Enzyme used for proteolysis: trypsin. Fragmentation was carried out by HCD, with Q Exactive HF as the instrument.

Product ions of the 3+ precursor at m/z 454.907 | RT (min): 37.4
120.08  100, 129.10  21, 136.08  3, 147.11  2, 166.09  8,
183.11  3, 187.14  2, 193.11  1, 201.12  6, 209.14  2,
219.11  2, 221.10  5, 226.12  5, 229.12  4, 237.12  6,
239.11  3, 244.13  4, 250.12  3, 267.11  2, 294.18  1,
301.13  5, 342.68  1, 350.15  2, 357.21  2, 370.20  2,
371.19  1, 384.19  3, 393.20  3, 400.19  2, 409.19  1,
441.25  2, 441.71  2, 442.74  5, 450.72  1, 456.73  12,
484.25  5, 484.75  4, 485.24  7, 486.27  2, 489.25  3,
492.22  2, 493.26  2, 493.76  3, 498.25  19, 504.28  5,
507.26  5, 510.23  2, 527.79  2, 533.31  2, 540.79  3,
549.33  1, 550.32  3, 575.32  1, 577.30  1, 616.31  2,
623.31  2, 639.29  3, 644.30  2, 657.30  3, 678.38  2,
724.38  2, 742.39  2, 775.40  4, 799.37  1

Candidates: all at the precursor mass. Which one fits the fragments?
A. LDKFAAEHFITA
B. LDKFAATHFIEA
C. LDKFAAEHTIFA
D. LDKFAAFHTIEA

Answer: C (LDKFAAEHTIFA). The b and y ions that match come to 6 for A, 6 for B, 8 for C and 4 for D.

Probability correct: 0.99
Assignments: y2 237.12 | b2 229.12 | b3 357.21 | b4 504.28 | b5 575.32 | b7 775.40 | b8(2+) 456.73 | b9(2+) 507.26 | y2-H2O 219.11 | y11-H2O(2+) 616.31 | b4-H2O 486.27 | b4-NH3(2+) 244.13 | b9-H2O(2+) 498.25 | a2 201.12 | internal-HT-H2O 221.10 | internal-HT 239.11 | internal-EH 267.11 | internal-AAEH 409.19 | F immonium 120.08